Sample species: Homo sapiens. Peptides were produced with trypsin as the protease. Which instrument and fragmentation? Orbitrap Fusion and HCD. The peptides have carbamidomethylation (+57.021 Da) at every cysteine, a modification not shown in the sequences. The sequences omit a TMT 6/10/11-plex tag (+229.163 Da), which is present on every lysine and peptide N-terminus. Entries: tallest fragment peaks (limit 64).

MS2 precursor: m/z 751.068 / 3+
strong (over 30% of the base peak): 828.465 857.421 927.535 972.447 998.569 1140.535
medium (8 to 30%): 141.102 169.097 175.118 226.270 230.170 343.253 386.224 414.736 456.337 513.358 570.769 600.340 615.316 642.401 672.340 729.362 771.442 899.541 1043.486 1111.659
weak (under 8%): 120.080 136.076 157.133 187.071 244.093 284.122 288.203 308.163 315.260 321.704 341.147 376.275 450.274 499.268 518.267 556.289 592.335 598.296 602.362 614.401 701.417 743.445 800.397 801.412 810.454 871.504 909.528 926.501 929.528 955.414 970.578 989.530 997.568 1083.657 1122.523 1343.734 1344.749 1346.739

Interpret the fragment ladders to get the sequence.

The precursor sits at m/z 751.068 with charge 3+, so the neutral mass is 2250.182 Da.

Here is the y series, read from the C-terminus and starting from water plus a proton (19.018):
y1 175.118: +156.100 = R
y 518.267: +343.149 = a stretch that the mass alone does not identify
y 615.316: +97.049 = P
y 672.340: +57.024 = G
y 729.362: +57.022 = G
y 800.397: +71.035 = A
y 857.421: +57.024 = G
y 972.447: +115.026 = possibly D
y 1043.486: +71.039 = A
y 1140.535: +97.049 = P
From the final y ion to the whole peptide (MH+): 1110.65 = a stretch that the mass alone does not identify

Reading from the N-terminal end, the b series starts at a proton (1.007):
b1 343.253: +342.246 = L/I with the terminal +229.16
b2 456.337: +113.084 = L/I
b3 513.358: +57.021 = G
b4 642.401: +129.043 = E
b5 771.442: +129.041 = E
b6 828.465: +57.023 = G
b7 927.535: +99.070 = V
b8 998.569: +71.034 = A
b9 1111.659: +113.090 = L/I

Reading, N- to C-terminus: LLGEEGVALPA<115.026>GAGGP<343.149>R (unresolved stretches are given as masses). L stands for leucine or isoleucine, which have the same mass.

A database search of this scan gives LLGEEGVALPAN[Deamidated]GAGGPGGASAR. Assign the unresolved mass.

115.026 = N[Deamidated] (calculated 115.027)
343.149 = GGASA (calculated 343.149)
Peptide mass: 2250.181 Da (calculated).

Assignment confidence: 99%
What each peak is: 141.102 int(PA-28); 169.097 int(PA); 175.118 y1; 187.071 int(GE); 230.170 intact tag; 244.093 int(AN[Deamidated]G); 284.122 int(PAN[Deamidated]); 308.163 y7^2; 315.260 a1; 341.147 int(PAN[Deamidated]G); 343.253 b1; 456.337 b2; 513.358 b3; 518.267 y6; 570.769 y14^2; 598.296 y7-17; 614.401 a4; 615.316 y7; 642.401 b4; 672.340 y8; 729.362 y9; 743.445 a5; 771.442 b5; 800.397 y10; 810.454 b6-18; 828.465 b6; 857.421 y11; 899.541 a7; 909.528 b7-18; 927.535 b7; 955.414 y12-17; 970.578 a8; 972.447 y12; 998.569 b8; 1043.486 y13; 1083.657 a9; 1111.659 b9; 1122.523 y14-18; 1140.535 y14